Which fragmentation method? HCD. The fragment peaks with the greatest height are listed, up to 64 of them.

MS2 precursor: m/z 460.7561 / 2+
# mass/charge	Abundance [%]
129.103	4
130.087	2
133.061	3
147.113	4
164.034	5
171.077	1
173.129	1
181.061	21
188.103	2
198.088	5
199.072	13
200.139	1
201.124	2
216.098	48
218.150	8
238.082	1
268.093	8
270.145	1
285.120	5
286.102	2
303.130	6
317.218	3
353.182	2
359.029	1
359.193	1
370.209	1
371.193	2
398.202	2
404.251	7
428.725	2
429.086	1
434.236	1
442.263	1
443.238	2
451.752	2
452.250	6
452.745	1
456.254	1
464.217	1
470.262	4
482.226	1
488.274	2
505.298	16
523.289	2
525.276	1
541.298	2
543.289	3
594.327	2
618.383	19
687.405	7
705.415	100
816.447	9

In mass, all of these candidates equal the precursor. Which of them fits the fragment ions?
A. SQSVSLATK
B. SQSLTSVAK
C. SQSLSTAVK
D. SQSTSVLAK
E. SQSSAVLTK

B.

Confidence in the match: 99%
Fragment ions:
705.415 y7
216.098 b2
618.383 y6
505.298 y5
199.072 b2-NH3
816.447 y8-NH3
218.150 y2
687.405 y7-H2O
404.251 y4
303.130 b3
198.088 b2-H2O
285.120 b3-H2O
129.103 y1-H2O
147.113 y1
317.218 y3
286.102 b3-NH3
201.124 y2-NH3
130.087 y1-NH3
398.202 b4-H2O
451.752 prec-H2O 2+
188.103 a2
488.274 y5-NH3
200.139 y2-H2O
359.193 int(TSVA)